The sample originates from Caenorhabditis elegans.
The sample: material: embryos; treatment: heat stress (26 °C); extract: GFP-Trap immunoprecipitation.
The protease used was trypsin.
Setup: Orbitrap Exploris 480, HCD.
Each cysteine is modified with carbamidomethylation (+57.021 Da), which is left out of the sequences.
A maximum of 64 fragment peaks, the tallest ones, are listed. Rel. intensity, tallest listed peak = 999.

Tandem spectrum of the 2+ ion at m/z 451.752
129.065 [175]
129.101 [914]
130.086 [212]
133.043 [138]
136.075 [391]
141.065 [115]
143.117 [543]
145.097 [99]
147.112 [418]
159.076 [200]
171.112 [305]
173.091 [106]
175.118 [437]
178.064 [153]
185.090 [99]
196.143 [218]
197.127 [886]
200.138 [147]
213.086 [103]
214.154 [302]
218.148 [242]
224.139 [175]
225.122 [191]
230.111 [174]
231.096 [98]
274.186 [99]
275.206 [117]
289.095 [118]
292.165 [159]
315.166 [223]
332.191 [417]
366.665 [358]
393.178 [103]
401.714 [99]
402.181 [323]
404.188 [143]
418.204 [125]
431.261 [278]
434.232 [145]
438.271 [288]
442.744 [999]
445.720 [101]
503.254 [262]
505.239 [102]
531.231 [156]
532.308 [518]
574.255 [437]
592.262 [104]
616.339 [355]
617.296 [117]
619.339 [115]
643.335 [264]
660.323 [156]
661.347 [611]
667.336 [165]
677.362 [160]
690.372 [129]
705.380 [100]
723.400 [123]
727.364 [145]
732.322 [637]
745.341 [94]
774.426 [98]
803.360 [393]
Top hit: QLETVNAK - almost certain, 99%
Theoretical neutral mass: 901.4869 Da; Protein match: DNA repair protein rad-50 (rad-50, O44199); Protein positions: 758-765; Organism: Caenorhabditis elegans; Residues whose order the peaks leave open: none
Fragment assignments: 129.10: y1-H2O; 130.09: y1-NH3; 147.11: y1; 200.14: y2-H2O; 214.15: a2; 218.15: y2; 224.14: b2-H2O; 225.12: b2-NH3; 315.17: y3-NH3; 332.19: y3; 431.26: y4; 442.74: prec-H2O 2+; 532.31: y5; 643.34: y6-H2O; 661.35: y6; 667.34: b6-H2O; 774.43: y7